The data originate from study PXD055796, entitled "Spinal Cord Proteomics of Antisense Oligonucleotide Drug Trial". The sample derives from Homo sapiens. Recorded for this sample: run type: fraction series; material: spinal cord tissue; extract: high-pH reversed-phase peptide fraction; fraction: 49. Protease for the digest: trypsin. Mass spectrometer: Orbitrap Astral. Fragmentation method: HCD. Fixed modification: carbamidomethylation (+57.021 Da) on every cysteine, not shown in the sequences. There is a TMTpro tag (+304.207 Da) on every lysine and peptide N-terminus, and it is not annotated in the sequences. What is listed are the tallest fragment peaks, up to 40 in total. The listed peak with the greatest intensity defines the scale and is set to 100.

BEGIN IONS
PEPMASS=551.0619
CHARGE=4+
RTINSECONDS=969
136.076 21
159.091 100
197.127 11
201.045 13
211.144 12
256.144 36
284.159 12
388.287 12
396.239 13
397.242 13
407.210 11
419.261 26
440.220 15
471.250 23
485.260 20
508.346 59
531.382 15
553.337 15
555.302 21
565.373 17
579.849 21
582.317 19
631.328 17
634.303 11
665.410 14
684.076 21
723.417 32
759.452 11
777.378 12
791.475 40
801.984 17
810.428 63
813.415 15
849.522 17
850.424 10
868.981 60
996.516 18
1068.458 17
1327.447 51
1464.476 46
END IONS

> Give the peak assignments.
136.076: imm Y, 159.091: imm W, 396.239: y4^2, 419.261: b1, 508.346: y2, 582.317: b2, 791.475: y4, 810.428: b4, 996.516: b5

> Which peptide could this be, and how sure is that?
{"NYLDWLTSIPWGK": 0.99}

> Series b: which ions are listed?
b1, b2, b4 and b5.

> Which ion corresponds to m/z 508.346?
The identity of the m/z 508.346 peak is y2: the last 2 residues (GK), charge 1+.

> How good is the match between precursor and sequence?
The deviation from the calculated m/z of 551.0617 is +0.3 ppm.

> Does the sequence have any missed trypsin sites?
Missed cleavages: none.